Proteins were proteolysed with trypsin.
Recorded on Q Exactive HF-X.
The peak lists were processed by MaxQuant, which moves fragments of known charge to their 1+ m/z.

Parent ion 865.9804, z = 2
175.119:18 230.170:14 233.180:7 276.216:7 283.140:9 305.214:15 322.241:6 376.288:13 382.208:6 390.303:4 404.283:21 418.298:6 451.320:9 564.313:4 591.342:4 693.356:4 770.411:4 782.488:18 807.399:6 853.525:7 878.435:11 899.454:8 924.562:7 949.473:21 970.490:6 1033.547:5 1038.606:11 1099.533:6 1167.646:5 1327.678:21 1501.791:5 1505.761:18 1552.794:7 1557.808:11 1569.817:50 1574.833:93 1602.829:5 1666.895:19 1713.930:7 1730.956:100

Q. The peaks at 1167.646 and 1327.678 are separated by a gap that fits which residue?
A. That is a gap of 160.032, so it matches cysteine (C) with carbamidomethylation (residue mass 160.031).

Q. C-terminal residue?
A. Arginine (R)

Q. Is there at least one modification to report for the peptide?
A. Yes, specifically a TMTpro tag on the N-terminus and carbamidomethylation on C2.

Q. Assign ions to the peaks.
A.
175.12 → y1
782.49 → y7
853.53 → y8
924.56 → y9
1038.61 → y10
1167.65 → y11
1327.68 → y12
404.28 → b1
564.31 → b2
693.36 → b3
807.40 → b4
878.44 → b5
949.47 → b6
376.29 → a1
1730.96 → precursor
283.14 → int. PGQ
382.21 → int. PGQV
305.21 → cleaved tag

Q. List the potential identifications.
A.
  [+304.2071]-VC[+57.0215]ENAAPGQVIIR: firm, 99%

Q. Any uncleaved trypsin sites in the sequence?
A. No.

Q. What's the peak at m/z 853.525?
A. The peak at m/z 853.525 is assigned to y8, which represents the last 8 residues (APGQVIIR), charge 1+.

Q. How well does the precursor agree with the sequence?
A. Expected m/z 865.9808; deviation -0.4 ppm.

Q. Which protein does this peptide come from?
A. Cadherin-5 (CDH5, A0A9F5MT45), residues 480 to 492.